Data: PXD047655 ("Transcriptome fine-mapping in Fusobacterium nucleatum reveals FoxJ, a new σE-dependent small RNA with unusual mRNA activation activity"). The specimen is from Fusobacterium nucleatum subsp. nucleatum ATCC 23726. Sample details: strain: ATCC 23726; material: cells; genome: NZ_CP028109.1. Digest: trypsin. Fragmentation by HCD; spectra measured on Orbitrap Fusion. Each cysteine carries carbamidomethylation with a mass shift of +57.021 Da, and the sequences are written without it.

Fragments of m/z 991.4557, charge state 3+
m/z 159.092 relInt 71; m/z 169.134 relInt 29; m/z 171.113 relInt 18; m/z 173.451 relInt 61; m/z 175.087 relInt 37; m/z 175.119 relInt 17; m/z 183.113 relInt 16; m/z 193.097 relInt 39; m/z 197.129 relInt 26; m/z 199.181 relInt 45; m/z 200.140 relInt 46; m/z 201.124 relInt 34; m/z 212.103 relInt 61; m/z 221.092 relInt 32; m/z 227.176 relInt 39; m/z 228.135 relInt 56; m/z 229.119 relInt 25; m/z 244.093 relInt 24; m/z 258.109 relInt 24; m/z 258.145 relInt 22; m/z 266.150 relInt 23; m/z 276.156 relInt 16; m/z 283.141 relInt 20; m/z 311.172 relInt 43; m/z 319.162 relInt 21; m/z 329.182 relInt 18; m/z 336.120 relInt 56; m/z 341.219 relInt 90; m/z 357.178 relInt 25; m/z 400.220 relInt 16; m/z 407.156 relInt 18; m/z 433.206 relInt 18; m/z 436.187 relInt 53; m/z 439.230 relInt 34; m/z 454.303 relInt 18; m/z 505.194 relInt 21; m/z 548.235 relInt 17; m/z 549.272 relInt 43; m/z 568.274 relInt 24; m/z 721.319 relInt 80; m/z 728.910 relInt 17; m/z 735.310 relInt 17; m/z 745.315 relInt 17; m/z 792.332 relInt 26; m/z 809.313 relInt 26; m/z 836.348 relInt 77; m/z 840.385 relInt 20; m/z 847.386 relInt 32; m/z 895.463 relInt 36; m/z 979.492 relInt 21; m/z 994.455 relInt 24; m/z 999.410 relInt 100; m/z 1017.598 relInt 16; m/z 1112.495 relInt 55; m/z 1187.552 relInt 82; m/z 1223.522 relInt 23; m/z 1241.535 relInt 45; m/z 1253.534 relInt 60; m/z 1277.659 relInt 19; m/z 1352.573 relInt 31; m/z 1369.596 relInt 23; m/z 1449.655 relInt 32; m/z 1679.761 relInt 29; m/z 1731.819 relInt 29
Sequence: TPEYDQLFSGDPVW(+15.99)VTESIGGMNNDGK
Confidence: likely
Also possible: TPEYDQLFSGDPVWVTESIGGM(+15.99)NNDGK [long shot]
Positional isomers that this scan does not fully resolve.
Protein: Formate acetyltransferase (pflB, D5RDZ7); Location: 308-334; Protein's organism: Fusobacterium nucleatum; Precursor neutral mass: 2971.345 Da
Fragment annotation for the leading candidate:
159.092  imm(W)
1253.534  b11
847.386  b7
1449.655  b13
792.332  y8
994.455  b8
319.162  y3
433.206  y4
171.113  a2
735.310  y7